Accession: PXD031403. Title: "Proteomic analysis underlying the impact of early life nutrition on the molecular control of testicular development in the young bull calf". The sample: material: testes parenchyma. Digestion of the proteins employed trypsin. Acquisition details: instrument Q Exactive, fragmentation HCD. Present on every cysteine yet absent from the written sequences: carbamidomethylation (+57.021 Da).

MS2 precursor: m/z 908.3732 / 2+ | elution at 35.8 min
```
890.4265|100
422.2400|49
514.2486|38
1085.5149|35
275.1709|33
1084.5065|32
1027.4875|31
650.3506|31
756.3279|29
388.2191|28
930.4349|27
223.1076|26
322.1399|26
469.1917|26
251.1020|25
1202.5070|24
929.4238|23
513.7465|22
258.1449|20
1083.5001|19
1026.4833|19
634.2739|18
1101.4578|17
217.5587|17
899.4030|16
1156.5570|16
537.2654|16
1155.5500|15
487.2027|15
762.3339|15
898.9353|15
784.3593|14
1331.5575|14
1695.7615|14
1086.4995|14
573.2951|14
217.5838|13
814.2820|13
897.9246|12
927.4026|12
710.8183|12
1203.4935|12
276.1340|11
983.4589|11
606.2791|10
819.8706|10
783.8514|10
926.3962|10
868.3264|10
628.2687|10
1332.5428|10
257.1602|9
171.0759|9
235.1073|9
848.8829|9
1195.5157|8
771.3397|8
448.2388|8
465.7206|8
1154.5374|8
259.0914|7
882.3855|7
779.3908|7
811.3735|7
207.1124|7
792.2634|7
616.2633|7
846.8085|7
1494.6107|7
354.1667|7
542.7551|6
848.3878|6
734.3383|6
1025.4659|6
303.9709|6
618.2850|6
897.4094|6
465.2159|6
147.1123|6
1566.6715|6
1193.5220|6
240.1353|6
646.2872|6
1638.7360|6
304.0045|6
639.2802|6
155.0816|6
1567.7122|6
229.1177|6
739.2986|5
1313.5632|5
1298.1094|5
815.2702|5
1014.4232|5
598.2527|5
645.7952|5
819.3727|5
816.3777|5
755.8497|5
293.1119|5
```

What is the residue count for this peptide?
15 residues.

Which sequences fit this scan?
SYAYETSDQCYTAEK, probability 99%

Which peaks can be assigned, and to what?
y1 (147.11), y4 (448.24), y6 (771.34), y7 (899.40), y8 (1014.42), y9 (1101.46), y10 (1202.51), y11 (1331.56), y12 (1494.61), b2 (251.10), b3 (322.14), y2-H2O (258.14), y12-NH3++ (739.30), a2 (223.11)

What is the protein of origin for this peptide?
Microtubule associated protein 1B (MAP1B, A0A3Q1MTY6), residues 2051 to 2065.

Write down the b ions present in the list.
b2 and b3.